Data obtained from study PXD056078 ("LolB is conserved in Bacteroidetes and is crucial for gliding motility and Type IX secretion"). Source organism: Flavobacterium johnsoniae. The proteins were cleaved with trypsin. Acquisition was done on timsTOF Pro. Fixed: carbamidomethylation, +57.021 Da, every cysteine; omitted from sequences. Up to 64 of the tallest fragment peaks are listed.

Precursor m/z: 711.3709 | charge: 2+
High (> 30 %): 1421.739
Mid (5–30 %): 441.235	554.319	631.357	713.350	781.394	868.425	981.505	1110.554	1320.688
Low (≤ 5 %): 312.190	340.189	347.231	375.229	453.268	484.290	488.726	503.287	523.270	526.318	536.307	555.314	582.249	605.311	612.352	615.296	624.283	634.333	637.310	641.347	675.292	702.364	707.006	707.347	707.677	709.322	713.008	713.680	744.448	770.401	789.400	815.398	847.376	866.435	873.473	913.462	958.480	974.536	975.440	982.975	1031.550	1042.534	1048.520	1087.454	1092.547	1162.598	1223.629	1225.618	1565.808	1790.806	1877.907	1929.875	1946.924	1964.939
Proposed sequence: TPLELSFMQVEK
Confidence in the match: firm, 99%
Modified residues: none; Elemental formula: C64H104N14O20S; Share of listed intensity explained: 65%; Cleavages seen: 9 of 11; Taxon: Flavobacterium johnsoniae; Order taken from the database: V10-K12
Peak annotations: 312.19 b3, 340.19 internal-PLE, 375.23 y3, 441.24 b4, 453.27 internal-PLEL, 503.29 y4, 536.31 b5-H2O, 554.32 b5, 634.33 y5, 641.35 b6, 702.36 p-H2O 2+, 770.40 b7-H2O, 781.39 y6, 868.43 y7, 981.51 y8, 1092.55 y9-H2O, 1110.55 y9, 1223.63 y10, 1320.69 y11, 1421.74 p